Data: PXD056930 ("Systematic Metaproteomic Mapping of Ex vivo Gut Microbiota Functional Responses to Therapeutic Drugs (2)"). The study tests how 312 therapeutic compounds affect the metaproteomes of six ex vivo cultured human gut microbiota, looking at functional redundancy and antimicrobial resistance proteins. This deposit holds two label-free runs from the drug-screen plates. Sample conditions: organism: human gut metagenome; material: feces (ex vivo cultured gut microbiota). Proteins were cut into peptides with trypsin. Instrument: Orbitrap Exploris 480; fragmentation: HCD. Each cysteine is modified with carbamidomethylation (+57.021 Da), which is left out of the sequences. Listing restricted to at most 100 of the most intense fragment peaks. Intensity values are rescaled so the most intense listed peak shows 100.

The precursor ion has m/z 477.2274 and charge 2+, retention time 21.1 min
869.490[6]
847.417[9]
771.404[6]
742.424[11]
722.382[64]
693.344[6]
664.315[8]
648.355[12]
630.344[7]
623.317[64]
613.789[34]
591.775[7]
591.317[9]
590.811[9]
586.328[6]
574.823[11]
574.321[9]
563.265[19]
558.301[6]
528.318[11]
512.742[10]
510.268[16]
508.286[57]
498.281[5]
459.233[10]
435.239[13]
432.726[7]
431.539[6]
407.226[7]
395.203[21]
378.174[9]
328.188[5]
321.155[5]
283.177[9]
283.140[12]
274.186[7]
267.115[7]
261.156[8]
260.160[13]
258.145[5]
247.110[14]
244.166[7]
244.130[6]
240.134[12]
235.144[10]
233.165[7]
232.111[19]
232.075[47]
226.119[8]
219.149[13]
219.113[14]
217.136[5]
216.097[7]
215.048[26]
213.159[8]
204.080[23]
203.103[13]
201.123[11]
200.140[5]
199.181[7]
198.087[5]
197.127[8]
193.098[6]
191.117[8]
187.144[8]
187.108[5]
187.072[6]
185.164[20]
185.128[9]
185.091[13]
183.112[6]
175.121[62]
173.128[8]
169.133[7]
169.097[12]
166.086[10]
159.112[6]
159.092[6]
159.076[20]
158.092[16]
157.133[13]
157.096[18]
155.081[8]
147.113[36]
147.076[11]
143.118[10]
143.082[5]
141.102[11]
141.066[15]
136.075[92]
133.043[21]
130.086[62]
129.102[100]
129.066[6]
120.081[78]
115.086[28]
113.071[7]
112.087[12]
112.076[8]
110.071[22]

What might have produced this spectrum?
ACVDIGYR, 99%

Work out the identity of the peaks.
112.087,immonium R-NH3
133.043,immonium C(cam)
136.075,immonium Y
158.092,y1-NH3+
175.121,y1+
204.080,a2+
232.075,b2+
321.155,y2-NH3+
328.188,int VDI
378.174,y3-NH3+
395.203,y3+
508.286,y4+
623.317,y5+
722.382,y6+

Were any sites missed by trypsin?
No.